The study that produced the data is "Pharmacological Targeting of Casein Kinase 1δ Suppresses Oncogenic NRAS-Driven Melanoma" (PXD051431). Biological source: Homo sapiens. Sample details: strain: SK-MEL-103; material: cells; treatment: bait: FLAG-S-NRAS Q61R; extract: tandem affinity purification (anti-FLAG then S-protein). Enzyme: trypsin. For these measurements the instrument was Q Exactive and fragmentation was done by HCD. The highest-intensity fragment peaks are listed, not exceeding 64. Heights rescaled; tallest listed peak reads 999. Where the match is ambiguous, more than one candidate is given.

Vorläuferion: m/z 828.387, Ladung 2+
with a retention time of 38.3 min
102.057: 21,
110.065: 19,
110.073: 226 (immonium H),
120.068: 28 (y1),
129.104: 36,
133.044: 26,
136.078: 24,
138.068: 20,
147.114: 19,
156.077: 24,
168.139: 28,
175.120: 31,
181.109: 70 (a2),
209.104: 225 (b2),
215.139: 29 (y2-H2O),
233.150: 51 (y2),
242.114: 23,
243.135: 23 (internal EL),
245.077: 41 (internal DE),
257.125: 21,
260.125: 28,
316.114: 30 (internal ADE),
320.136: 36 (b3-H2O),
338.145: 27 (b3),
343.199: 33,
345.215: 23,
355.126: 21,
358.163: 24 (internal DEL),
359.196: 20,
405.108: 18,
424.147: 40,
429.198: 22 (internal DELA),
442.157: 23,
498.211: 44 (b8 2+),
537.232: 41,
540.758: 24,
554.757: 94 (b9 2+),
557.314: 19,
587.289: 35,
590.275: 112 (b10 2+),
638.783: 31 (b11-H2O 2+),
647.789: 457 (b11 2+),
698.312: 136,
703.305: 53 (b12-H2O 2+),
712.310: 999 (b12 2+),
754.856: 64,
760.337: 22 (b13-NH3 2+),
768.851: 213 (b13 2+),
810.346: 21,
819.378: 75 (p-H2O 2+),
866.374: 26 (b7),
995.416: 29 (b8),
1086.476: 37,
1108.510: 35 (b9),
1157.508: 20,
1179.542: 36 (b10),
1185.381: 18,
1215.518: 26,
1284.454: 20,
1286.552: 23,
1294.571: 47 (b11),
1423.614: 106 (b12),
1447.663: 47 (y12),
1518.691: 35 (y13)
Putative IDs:
#1 HAEQERDELADEIT: 0.99
PTMs: none; Explained intensity: 77%; Backbone bonds with an ion: 10 of 13; Protein: Myosin-10 (MYH10, P35580); Position in protein: 1705-1718; Protein's organism: Homo sapiens; Neutral mass: 1654.759 Da; Peptide ends: one end was not made by the enzyme